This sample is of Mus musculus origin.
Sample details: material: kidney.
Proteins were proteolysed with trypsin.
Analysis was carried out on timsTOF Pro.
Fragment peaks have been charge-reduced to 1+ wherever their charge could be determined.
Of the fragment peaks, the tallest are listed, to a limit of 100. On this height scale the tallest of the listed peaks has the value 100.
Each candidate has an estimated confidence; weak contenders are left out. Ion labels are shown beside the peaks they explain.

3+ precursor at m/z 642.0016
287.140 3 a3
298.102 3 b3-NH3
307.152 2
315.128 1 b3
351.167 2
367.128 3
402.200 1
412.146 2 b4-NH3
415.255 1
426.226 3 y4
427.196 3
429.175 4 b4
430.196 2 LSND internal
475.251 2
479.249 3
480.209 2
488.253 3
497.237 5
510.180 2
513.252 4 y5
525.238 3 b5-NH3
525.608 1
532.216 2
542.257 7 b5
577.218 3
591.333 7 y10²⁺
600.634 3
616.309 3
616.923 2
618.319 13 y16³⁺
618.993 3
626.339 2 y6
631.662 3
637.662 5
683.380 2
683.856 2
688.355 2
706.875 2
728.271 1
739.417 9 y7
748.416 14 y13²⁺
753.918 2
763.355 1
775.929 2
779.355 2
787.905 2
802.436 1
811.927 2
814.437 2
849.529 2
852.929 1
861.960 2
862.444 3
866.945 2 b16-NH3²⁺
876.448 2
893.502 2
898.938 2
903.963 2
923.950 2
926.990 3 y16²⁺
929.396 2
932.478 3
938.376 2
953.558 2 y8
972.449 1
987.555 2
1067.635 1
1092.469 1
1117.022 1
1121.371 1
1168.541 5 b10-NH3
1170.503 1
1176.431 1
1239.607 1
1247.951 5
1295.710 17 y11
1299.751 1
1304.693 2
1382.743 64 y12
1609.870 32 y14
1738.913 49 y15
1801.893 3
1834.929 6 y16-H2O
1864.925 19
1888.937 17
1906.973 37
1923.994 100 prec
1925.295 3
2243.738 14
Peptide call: ANENLSNDLK[hydroxyisobutyryl]LLSHGGR, good
Chemical formula: C80H134N26O29
Cleavages seen: 12 of 16
Protein's organism: Mus musculus
Observed mass: 1922.983 Da
Residues the ladder does not order: D8-L9, H14-R17